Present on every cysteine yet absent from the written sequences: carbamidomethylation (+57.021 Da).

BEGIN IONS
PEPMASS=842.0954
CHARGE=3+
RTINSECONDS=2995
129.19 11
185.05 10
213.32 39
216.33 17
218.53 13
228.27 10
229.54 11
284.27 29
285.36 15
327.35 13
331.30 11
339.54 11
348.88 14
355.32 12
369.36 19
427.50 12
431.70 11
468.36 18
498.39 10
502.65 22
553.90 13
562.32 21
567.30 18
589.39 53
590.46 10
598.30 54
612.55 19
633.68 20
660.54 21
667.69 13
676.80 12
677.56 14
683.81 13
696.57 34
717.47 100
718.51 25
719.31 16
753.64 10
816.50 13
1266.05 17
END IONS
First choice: RPDVVESQPDAASQLNVGASGNLAK selected as M+1
Est. probability: 35%
Competing matches: RPDVVESQPDAASQLN(+0.98)VGASGNLAK, probability 25%; RPDVVESQPDAASQ(+0.98)LNVGASGNLAK, probability 15%; RPDVVESQ(+0.98)PDAASQLNVGASGNLAK, probability 10%
Protein: Methionine adenosyltransferase 2 subunit beta (Mat2b, Q99LB6); Taxon: Mus musculus
What each peak is (top candidate): a1+ or y1-H2O+ at 129.19, y2+ at 218.53, b5++ at 284.27, y3+ at 331.30, b6++ at 348.88, b3+ at 369.36, y4-H2O+ at 427.50, b4+ at 468.36, y5+ at 502.65, b10++ at 562.32, b5+ at 567.30, y6+ at 589.39, y6+ 13C at 590.46, b12++ at 633.68, y7+ at 660.54, b13++ at 676.80, b6+ at 696.57, y8+ at 717.47, y8+ 13C at 718.51, y9+ at 816.50

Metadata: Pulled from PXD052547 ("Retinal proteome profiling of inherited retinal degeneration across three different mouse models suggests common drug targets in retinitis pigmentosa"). The analysed material came from Mus musculus. Experimental condition: material: retina; genotype: RhoP23H/WT heterozygous; health: retinitis pigmentosa model (autosomal dominant). Enzymatic digestion was performed using trypsin. Spectra from Orbitrap Fusion Lumos, fragmentation method HCD. The fragment scans are low resolution (about ±0.5 m/z).